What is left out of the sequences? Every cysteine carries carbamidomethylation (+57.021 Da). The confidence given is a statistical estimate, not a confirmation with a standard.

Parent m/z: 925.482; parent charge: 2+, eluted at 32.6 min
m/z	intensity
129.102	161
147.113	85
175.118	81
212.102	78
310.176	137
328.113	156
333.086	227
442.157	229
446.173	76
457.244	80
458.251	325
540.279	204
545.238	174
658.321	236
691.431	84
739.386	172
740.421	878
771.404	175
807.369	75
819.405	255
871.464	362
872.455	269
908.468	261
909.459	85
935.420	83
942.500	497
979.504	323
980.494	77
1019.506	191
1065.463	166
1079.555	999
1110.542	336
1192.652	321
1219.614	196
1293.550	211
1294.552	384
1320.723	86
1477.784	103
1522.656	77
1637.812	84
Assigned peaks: y_1 = 175.12; internal CGD = 333.09; internal LCGD = 446.17; y_3 = 458.25; y_9(2+) = 540.28; b_5 = 545.24; b_6 = 658.32; y_13(2+) = 739.39; y_6 = 740.42; b_7 = 771.40; y_14(2+) = 819.41; y_7 = 871.46; b_8 = 908.47; y_8 = 942.50; b_9 = 979.50; y_9 = 1079.56; b_10 = 1110.54; y_10 = 1192.65; y_13 = 1477.78; y_14 = 1637.81
Putative IDs:
#1 VLCGDLIHAMPGKPWR (near certain, 99%)
Elemental formula: C83H132N24O20S2 | Monoisotopic mass: 1848.9491 Da | Share of listed intensity explained: 68% | Cleavages seen: 10 of 15 | Taxon: Homo sapiens | Precursor neutral mass: 1848.949 Da | Stretches of unproven order: V1-L2, G4-D5, P11-K13, P14-W15

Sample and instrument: Sample source (organism): Homo sapiens. Sample details: run type: fraction series; strain: Hep3B; material: cells; health: hepatocellular carcinoma; method: Q Exactive, data-dependent LC-MS/MS; fraction: fraction 17. The experiment used HCD for fragmentation.